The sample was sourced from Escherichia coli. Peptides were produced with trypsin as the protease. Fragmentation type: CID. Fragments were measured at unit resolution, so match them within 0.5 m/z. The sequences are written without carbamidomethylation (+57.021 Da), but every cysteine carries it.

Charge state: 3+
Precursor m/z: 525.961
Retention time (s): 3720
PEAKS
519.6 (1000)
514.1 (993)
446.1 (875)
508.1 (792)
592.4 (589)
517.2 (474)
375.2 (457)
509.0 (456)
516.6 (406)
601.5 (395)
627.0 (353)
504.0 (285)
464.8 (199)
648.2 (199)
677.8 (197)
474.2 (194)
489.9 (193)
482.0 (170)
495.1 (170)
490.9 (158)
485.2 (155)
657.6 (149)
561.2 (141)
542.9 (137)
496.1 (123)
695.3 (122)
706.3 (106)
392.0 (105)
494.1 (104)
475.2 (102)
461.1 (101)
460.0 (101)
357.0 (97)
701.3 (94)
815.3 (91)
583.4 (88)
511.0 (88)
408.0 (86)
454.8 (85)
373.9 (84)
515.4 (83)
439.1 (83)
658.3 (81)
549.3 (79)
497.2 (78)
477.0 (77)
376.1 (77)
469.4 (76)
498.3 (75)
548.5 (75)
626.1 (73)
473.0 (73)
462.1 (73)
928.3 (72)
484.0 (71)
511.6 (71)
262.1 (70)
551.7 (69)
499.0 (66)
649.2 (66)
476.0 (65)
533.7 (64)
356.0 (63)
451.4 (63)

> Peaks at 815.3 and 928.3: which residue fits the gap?
For a gap of 113.0, the match is leucine or isoleucine (L/I), with residue mass 113.1.

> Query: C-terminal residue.
Arginine (R).

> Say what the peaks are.
mz,ion
262.1,y2+
375.2,y3+
376.1,y3+ iso1
408.0,b8++
439.1,y8++
464.8,b9++
474.2,y4+
508.1,b10++
542.9,b11-H2O++
551.7,b11++
561.2,y5+
592.4,b12-H2O++
601.5,b12++
648.2,y6+
649.2,y6+ iso1
701.3,b14++
815.3,b8+
928.3,b9+

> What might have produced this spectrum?
1. KGTVLNSDISSVISR, probability 99%

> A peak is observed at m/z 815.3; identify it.
The signal at m/z 815.3 is annotated b8+: the first 8 residues (KGTVLNSD), charge 1+.